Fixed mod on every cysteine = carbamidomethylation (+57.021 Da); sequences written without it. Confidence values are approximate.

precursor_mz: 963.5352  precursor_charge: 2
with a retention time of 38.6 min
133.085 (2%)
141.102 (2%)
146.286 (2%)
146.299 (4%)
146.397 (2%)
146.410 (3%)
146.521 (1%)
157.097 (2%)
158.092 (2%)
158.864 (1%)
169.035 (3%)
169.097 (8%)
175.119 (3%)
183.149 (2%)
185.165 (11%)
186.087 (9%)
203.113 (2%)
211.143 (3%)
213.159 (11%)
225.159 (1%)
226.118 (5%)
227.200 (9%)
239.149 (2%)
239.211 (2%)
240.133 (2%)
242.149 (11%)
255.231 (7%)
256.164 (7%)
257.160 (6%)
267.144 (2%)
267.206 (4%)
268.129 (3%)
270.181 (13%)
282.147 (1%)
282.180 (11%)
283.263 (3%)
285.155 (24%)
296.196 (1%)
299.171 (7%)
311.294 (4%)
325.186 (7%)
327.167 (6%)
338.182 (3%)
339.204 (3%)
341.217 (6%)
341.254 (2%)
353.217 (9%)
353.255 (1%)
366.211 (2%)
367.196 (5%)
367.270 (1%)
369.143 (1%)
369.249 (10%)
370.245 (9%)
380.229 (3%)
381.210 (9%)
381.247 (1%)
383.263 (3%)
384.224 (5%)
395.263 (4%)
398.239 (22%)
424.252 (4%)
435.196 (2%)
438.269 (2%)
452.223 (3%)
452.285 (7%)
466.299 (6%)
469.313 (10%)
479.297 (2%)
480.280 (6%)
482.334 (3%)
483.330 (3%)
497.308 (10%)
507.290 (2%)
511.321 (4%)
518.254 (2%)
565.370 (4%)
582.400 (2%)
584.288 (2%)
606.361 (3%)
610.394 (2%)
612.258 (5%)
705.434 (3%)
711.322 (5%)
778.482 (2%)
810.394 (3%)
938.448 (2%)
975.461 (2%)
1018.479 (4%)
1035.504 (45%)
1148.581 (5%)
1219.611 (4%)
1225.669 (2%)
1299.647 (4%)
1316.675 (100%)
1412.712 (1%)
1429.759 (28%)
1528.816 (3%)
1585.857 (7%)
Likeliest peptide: VLQGVLPALPQVVCNYR [near certain, 99%]
Precursor error: +0.1 ppm
Backbone bonds with an ion: 15 of 16
Order taken from the database: V1-L2
Explained peaks: 1316.675 [y11] | 1035.504 [y8] | 1429.759 [y12] | 285.155 [int QGV] | 398.239 [b4] | 270.181 [int GVL] | 213.159 [b2] | 242.149 [int LQ] | 185.165 [a2] | 282.180 [int LPA] | 469.313 [a5] | 497.308 [b5] | 381.210 [b4-17] | 186.087 [int QG] | 370.245 [a4] | 169.097 [int PA] | 1585.857 [y14] | 325.186 [int PQV] | 299.171 [int LQG] | 341.217 [b3] | 480.280 [b5-17] | 1148.581 [y9] | 226.118 [int PQ] | 711.322 [y5] | 612.258 [y4] | 1018.479 [y8-17] | 1219.611 [y10] | 1299.647 [y11-17] | 424.252 [int PQVV] | 395.263 [int LPAL] | 339.204 [int LPQ] | 380.229 [b4-18] | 338.182 [y2] | 1528.816 [y13] | 175.119 [y1] | 606.361 [int PALPQV] | 211.143 [int LP] | 452.223 [y3] | 810.394 [y6] | 479.297 [b5-18] | 435.196 [y3-17] | 157.097 [int GV] | 518.254 [y8(2+)] | 141.102 [int PA-28] | 438.269 [int LPQV] | 610.394 [b6] | 582.400 [a6] | 938.448 [y7] | 507.290 [int PALPQ] | 183.149 [int LP-28] | 158.092 [y1-17] | 584.288 [int PQVVC] | 778.482 [b8] | 381.247 [int VLPA]

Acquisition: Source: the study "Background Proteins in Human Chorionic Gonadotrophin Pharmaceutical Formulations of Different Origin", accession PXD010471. Source organism: Homo sapiens. Peptides were produced with trypsin as the protease. Run on Q Exactive, fragmented with HCD.